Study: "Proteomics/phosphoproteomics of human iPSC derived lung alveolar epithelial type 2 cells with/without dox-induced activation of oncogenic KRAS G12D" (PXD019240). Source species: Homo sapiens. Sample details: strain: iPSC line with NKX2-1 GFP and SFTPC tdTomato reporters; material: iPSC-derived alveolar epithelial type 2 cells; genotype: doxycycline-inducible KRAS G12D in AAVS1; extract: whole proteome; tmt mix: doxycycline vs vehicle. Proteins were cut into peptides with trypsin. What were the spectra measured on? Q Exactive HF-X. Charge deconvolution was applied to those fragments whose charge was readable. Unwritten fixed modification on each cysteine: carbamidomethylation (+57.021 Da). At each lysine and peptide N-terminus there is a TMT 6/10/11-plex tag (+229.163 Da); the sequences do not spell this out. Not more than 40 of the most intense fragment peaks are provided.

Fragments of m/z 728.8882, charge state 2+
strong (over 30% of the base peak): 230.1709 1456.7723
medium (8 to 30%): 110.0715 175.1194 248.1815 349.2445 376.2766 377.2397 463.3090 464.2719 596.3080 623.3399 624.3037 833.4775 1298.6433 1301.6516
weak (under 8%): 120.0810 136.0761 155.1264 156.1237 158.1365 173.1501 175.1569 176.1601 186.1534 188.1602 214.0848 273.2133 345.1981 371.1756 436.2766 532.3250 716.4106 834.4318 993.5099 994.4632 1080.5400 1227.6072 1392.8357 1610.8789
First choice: FSCPLCSK
ID confidence: almost certain
Mods: only the fixed ones; Formula: C58[13C]8H107N13[15N]2O17S2; Error: -0.1 ppm; Bonds covered: 6 of 7; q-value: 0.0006; Species: Homo sapiens; Order not shown by the fragments: P4-L5
Fragment ions:
| m/z | ion |
|---|---|
| 376.2766 | y1 |
| 463.3090 | y2 |
| 623.3399 | y3 |
| 833.4775 | y5 |
| 993.5099 | y6 |
| 1080.5400 | y7 |
| 377.2397 | b1 |
| 464.2719 | b2 |
| 624.3037 | b3 |
| 994.4632 | b6 |
| 349.2445 | a1 |
| 436.2766 | a2 |
| 596.3080 | a3 |
| 1456.7723 | precursor |
| 371.1756 | internal CPL |
| 120.0810 | Imm-F |
| 230.1709 | tag ion |